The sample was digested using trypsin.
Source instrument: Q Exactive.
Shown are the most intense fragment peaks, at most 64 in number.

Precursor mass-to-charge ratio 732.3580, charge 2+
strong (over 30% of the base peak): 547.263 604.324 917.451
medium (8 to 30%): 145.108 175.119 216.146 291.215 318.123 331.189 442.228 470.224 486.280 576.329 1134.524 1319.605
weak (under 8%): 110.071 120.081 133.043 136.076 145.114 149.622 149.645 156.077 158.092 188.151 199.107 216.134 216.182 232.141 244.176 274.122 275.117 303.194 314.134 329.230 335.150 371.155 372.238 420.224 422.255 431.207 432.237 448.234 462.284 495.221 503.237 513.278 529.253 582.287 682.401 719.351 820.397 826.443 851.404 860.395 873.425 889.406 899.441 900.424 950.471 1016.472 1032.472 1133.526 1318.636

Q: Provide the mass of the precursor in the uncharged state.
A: 1462.701 Da, which is the difference m/z − 1.00728 multiplied by 2.

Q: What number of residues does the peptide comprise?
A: The peptide has 11 residues.

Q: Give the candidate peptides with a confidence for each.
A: [iTRAQ4plex]-WTDPTDGVIC[Carbamidomethyl]R
Confidence: confident
Could also be: n/a

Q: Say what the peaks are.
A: 133.043 is imm. C(cam), 145.108 is whole tag, 158.092 is y1-NH3, 175.119 is y1, 199.107 is int. PT, 274.122 is int. IC[Carbamidomethyl], 303.194 is a1, 314.134 is int. TDP, 318.123 is y2-NH3, 331.189 is b1, 335.150 is y2, 371.155 is int. PTDG, 431.207 is y3-NH3, 432.237 is b2, 448.234 is y3, 470.224 is int. PTDGV, 529.253 is b3-H2O, 547.263 is b3, 604.324 is y5, 719.351 is y6, 820.397 is y7, 860.395 is b6, 899.441 is y8-H2O, 900.424 is y8-NH3, 917.451 is y8, 1016.472 is b8, 1032.472 is y9, 1133.526 is y10

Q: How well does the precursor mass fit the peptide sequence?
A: Against the calculated m/z of 732.3571, the error is +1.2 ppm.

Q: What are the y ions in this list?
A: y1, y2, y3, y5, y6, y7, y8, y9 and y10.